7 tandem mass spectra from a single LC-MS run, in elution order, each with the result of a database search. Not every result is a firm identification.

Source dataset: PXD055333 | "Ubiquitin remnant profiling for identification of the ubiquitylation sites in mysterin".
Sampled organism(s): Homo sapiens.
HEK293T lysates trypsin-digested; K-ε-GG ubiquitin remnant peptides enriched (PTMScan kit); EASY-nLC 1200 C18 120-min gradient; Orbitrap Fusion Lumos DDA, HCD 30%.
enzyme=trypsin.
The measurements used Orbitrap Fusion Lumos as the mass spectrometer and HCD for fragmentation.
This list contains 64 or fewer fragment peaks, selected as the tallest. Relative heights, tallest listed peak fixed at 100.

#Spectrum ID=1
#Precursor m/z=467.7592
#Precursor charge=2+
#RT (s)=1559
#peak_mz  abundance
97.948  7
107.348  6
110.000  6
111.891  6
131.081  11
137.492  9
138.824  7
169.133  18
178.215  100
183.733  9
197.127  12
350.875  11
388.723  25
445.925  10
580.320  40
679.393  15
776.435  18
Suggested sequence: SAPVYK(+114.04)R
Estimated confidence: secure, 99%
Annotated peaks: 580.320 (y3), 679.393 (y4), 776.435 (y5), 388.723 (y5 2+), 131.081 (a2)

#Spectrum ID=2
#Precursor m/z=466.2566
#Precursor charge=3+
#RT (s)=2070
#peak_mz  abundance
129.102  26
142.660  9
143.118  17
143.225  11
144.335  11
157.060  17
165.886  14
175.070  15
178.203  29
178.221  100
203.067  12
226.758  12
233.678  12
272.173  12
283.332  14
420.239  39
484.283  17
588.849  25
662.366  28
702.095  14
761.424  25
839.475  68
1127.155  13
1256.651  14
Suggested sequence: SDQVKPEK(+114.04)VPR
Estimated confidence: probable, 90%
Annotated peaks: 272.173 (y2), 839.475 (y6), 420.239 (y6 2+), 484.283 (y7 2+), 203.067 (b2), 588.849 (y9-H2O 2+), 175.070 (a2)

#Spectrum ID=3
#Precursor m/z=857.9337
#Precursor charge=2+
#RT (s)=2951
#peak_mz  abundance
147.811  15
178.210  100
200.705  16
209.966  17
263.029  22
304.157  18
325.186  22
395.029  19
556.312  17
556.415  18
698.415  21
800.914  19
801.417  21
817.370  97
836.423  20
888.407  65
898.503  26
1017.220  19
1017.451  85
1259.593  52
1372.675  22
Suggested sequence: ALSALK(+114.04)EAPETGEER
Estimated confidence: probable, 90%
Annotated peaks: 304.157 (y2), 817.370 (y7), 888.407 (y8), 1017.451 (y9), 1259.593 (y10), 1372.675 (y11), 698.415 (b6), 898.503 (b8), 325.186 (b4-H2O), 556.312 (int. ALK(+114.04)E)

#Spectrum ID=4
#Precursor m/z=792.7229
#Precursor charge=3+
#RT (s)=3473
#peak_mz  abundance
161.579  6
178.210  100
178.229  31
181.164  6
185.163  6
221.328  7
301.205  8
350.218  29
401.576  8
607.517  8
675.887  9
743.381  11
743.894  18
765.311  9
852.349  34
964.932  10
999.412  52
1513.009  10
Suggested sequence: VIHVAGK(+114.04)ETTNIFSNC(+57.02)GC(+57.02)VR
Estimated confidence: uncertain, 60%
Annotated peaks: 765.311 (y6), 852.349 (y7), 999.412 (y8), 350.218 (b3), 185.163 (a2)

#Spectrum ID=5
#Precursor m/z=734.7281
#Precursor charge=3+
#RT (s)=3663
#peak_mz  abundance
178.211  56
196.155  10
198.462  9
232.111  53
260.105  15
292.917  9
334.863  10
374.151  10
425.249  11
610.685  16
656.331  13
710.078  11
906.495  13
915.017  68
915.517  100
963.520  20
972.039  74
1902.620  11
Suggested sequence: C(+57.02)VNPETK(+114.04)RPYTVILIER
Estimated confidence: uncertain, 60%
Annotated peaks: 915.017 (y14 2+), 972.039 (y15 2+), 260.105 (b2), 374.151 (b3), 906.495 (y14-NH3 2+), 963.520 (y15-NH3 2+), 232.111 (a2), 915.517 (y14 2+ iso1)

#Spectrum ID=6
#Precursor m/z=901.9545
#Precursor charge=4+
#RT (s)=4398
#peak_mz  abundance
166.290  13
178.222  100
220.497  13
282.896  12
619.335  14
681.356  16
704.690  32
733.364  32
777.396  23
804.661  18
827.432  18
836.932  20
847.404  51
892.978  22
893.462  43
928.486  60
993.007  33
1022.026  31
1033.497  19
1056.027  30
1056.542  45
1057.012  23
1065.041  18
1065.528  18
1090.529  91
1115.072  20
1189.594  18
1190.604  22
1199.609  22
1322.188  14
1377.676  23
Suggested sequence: K(+114.04)LKTEQGGAHFSVSSLAEGSVTSVGSVNPAENFR
Estimated confidence: uncertain, 50%
Runners-up: KLK(+114.04)TEQGGAHFSVSSLAEGSVTSVGSVNPAENFR - uncertain, 40%
Annotated peaks, taking the likeliest candidate: 733.364 (y6), 847.404 (y7), 1033.497 (y9), 1090.529 (y10), 1189.594 (y11), 1377.676 (y13), 892.978 (b16 2+), 928.486 (b17 2+), 619.335 (b17 3+), 993.007 (b18 2+), 681.356 (b19 3+), 1065.041 (b20 2+), 827.432 (b15-H2O 2+), 1056.027 (b20-H2O 2+), 1199.609 (b23-H2O 2+), 1190.604 (y11 iso1)

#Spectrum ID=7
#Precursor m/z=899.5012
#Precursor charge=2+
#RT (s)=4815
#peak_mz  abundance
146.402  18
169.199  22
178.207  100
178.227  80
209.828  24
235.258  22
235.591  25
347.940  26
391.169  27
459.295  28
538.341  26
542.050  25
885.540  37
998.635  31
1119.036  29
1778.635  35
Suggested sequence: DAIEEK(+114.04)IIIAEVVNK
Estimated confidence: uncertain, 60%
Annotated peaks: 459.295 (y4), 885.540 (y8), 998.635 (y9)